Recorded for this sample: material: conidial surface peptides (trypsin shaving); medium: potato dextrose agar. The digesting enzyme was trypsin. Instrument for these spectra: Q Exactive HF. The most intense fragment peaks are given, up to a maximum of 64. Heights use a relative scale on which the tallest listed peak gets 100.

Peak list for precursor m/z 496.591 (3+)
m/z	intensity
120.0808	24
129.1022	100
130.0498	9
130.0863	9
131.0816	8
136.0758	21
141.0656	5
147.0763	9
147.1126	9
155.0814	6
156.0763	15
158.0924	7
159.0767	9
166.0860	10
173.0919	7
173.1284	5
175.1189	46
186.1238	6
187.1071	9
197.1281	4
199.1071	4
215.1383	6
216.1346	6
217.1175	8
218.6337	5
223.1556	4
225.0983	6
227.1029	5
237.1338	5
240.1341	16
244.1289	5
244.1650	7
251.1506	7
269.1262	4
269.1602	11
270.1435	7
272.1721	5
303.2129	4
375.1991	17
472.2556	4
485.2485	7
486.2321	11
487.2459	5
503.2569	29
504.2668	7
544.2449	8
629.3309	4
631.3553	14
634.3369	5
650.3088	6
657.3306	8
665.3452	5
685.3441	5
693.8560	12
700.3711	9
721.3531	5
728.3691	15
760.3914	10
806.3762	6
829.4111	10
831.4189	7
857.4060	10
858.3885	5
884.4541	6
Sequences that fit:
1. TGGGRDLAEKQAER (confidence 0.99)
Modified residues: none | Calculated mass: 1486.7488 Da | Order taken from the database: G3-D6, A12-E13
Assigned peaks:
175.1189,y1
375.1991,y3
503.2569,y4
631.3553,y5
760.3914,y6
831.4189,y7
665.3452,y12 2+
693.8560,y13 2+
159.0767,b2
544.2449,b6
657.3306,b7
728.3691,b8
857.4060,b9
158.0924,y1-NH3
485.2485,y4-H2O
486.2321,y4-NH3
685.3441,y13-NH3 2+
141.0656,b2-H2O
131.0816,a2
700.3711,a8
829.4111,a9